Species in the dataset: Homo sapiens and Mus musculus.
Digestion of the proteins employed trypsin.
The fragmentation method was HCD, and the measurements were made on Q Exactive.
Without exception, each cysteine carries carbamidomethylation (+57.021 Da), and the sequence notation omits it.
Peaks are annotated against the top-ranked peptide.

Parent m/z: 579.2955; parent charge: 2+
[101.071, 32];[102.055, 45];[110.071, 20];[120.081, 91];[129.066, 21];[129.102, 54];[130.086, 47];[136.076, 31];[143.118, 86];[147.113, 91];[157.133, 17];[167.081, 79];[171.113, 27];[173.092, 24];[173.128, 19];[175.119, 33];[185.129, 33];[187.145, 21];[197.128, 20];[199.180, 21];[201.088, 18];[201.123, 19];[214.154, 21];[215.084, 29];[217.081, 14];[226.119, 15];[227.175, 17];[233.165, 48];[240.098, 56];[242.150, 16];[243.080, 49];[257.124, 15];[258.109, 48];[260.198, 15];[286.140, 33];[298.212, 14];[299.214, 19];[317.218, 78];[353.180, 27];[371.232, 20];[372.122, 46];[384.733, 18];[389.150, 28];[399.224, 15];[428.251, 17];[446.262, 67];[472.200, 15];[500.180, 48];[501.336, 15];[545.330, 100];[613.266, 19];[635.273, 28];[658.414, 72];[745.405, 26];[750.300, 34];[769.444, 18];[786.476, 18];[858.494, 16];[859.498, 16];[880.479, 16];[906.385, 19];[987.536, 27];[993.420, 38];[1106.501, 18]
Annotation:
  147.113 y1
  260.198 y2
  317.218 y3
  446.262 y4
  545.330 y5
  658.414 y6
  786.476 y7
  243.080 b2
  372.122 b3
  500.180 b4
  613.266 b5
  129.102 y1-18
  130.086 y1-17
  428.251 y4-18
  769.444 y7-17
  384.733 y7-18^2
  215.084 a2
  286.140 int VEG
  389.150 int MEQ
  399.224 int IVEG
  101.071 imm. Q
  102.055 imm. E
Proposed peptides:
- [Gln->pyro-Glu]-QMEQIVEGIK | 99%
Calculated mass: 1156.5798 Da; Precursor error: -2.9 ppm; Stretches of unproven order: Q1-M2